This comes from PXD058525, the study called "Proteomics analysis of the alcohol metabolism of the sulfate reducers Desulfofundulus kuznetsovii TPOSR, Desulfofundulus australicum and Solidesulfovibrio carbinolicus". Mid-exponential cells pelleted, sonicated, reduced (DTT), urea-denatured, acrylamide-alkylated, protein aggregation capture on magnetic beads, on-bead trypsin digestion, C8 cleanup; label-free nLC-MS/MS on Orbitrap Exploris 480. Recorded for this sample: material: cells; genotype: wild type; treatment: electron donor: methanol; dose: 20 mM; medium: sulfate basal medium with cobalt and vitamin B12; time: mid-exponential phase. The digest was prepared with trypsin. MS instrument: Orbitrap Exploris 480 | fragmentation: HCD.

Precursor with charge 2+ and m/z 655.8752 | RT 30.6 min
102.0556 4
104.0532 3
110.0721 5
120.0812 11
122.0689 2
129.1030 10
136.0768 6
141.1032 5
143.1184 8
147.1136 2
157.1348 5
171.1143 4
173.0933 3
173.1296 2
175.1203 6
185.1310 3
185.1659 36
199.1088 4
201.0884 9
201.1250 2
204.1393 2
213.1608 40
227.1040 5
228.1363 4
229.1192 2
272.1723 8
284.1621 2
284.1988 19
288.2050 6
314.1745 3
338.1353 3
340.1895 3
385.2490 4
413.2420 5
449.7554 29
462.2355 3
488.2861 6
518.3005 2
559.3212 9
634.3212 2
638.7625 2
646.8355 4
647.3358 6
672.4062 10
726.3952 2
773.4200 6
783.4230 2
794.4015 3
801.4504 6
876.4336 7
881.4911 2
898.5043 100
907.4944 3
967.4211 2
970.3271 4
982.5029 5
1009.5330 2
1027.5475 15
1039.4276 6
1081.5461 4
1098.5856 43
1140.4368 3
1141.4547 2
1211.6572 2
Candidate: VLAEPELAAELR
Probability: 0.99
Modified residues: none
Molecular formula: C58H99N15O19
Calculated monoisotopic mass: 1309.7242 Da
Precursor mass error: +8.9 ppm
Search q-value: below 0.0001
Protein: Glycosyltransferase (C3Y92_18900, A0A4P6HR33)
Residues: 669-680
Precursor neutral mass: 1309.736 Da
Order not fixed by the main ion series: V1-L2, A9-E10
Fragment ions: [(102.0556, "imm(E)"), (157.1348, "int(LA-CO)"), (173.0933, "int(AE-CO)"), (175.1203, "y1"), (185.1310, "int(LA)"), (185.1659, "a2"), (199.1088, "int(EP-CO)"), (201.0884, "int(AE)"), (213.1608, "b2"), (227.1040, "int(EP)"), (284.1988, "b3"), (288.2050, "y2"), (314.1745, "int(LAE)"), (340.1895, "int(PEL)"), (385.2490, "a4"), (413.2420, "b4"), (449.7554, "y8++"), (488.2861, "y4"), (559.3212, "y5"), (672.4062, "y6"), (801.4504, "y7"), (898.5043, "y8"), (1009.5330, "y9-H2O"), (1027.5475, "y9"), (1098.5856, "y10")]